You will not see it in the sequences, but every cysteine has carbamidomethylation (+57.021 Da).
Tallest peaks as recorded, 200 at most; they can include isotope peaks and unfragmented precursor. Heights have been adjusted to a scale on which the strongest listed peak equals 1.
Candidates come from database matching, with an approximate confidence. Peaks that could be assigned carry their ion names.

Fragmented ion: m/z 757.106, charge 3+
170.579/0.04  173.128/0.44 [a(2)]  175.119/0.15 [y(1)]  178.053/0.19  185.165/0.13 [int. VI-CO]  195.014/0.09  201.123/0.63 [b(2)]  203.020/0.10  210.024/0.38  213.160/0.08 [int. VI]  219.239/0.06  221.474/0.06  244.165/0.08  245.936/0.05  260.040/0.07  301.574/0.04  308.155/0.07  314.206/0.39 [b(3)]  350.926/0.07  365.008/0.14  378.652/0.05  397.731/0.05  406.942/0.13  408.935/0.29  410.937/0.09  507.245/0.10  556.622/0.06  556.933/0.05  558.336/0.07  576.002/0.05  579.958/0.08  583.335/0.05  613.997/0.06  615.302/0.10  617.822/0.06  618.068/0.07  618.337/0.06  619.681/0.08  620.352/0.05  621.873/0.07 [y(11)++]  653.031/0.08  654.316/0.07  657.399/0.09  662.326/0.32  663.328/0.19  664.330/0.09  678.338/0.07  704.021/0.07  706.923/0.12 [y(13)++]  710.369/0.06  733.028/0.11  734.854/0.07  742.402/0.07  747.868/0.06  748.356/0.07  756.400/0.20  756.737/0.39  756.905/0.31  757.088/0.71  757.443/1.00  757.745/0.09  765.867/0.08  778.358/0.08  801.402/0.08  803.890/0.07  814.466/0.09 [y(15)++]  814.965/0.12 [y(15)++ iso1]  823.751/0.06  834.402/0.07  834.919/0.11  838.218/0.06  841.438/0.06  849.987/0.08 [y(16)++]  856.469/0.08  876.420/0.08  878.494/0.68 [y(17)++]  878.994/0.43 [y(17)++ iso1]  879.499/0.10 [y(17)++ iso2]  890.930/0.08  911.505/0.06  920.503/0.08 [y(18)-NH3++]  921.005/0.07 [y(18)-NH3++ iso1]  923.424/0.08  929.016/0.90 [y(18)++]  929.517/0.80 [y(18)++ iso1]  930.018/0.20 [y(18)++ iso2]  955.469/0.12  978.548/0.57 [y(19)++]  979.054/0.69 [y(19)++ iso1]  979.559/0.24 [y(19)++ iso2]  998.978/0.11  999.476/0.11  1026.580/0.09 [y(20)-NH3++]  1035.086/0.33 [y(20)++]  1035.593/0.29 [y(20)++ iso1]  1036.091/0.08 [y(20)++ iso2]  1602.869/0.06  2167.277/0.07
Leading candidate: TVIVTGANTGIGKQTALELARR, probability 90%
Modifications: none; Elemental formula: C97H173N31O31; Bonds covered: 9 of 21; Protein: Retinol dehydrogenase 13 (RDH13, Q8NBN7); Measured neutral mass: 2268.296 Da; Stretches of unproven order: T1-V2, N8-T9, G10-I11, G12-R21

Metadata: Species in the dataset: Homo sapiens and Mus musculus. Digestion was done with trypsin. Acquisition instrument: Q Exactive.